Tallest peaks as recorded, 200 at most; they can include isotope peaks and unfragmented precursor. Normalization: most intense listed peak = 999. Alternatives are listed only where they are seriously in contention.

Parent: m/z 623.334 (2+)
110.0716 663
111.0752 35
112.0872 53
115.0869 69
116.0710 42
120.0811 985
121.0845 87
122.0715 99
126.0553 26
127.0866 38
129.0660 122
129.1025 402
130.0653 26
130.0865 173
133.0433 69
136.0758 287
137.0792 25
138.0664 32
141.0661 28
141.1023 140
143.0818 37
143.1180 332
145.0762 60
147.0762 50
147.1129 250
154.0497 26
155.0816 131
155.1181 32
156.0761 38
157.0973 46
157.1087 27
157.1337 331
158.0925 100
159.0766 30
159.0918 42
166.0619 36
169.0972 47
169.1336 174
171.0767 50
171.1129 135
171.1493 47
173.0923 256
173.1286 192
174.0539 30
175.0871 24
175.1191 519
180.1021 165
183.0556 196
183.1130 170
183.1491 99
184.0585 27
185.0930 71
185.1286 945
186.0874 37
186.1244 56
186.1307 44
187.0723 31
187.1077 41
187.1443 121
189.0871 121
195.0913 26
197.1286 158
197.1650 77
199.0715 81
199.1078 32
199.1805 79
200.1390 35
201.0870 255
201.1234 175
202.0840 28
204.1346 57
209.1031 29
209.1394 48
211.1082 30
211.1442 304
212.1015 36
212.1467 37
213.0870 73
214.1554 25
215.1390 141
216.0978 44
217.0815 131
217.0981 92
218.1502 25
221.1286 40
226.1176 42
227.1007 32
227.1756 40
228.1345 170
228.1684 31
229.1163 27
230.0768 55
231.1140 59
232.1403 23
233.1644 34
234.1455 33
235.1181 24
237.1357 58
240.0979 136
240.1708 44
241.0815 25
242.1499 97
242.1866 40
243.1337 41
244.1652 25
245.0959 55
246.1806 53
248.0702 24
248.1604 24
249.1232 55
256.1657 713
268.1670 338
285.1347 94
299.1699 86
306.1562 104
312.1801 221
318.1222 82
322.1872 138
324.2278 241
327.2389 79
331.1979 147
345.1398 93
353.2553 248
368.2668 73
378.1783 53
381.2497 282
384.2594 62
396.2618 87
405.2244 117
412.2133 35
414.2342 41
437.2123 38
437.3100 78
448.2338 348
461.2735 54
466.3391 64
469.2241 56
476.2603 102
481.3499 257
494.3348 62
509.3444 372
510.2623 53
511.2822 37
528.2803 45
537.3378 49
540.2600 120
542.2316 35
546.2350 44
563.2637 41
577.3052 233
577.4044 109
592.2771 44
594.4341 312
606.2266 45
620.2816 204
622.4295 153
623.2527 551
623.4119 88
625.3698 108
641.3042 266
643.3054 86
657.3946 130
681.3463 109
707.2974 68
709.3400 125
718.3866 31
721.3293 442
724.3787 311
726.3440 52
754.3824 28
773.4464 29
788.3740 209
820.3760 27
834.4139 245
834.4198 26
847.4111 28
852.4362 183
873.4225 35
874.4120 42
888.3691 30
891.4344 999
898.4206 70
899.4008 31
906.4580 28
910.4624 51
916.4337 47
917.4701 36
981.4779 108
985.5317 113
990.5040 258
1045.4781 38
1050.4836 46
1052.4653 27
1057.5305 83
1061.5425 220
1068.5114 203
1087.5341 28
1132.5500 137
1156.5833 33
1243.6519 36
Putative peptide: IAAVGLTGDIC[Carbamidomethyl]R
Match confidence: 0.99
Mods: carbamidomethylation on C11
Chemical formula: C52H92N16O17S
Calculated mass: 1244.6547 Da
Explained intensity: 26%
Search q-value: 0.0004
Observed mass: 1244.653 Da
Peptide ends: one end was not made by the enzyme
Ion assignments: y(1) 175.12, y(3) 448.23, y(4) 563.26, y(5) 620.28, y(6) 721.33, y(7) 834.41, y(8) 891.43, y(9) 990.50, y(10) 1061.54, b(2) 185.13, b(3) 256.17, y(1)-H2O 157.11, y(1)-NH3 158.09, y(2)-NH3 318.12, y(4)-NH3 546.24, y(8)-H2O 873.42, y(8)-NH3 874.41, y(8)-H2O++ 437.21, a(2) 157.13, a(3) 228.17, AVG internal 228.13, AAV internal 242.15, AAVG internal 299.17, Imm-R-NH3 112.09, Imm-C(cam) 133.04, b(2) isotope 186.13

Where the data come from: The study's record names Spodoptera frugiperda and Trichoplusia ni. Sample details: strain: Sf21; material: cells; extract: tryptic peptides, high pH reversed-phase prefractionated; method: MaxQuant Andromeda peak list, HCD FTMS. Proteolysis was carried out with trypsin. Processing: isotope clusters collapsed and converted to charge 1; other peaks left as measured.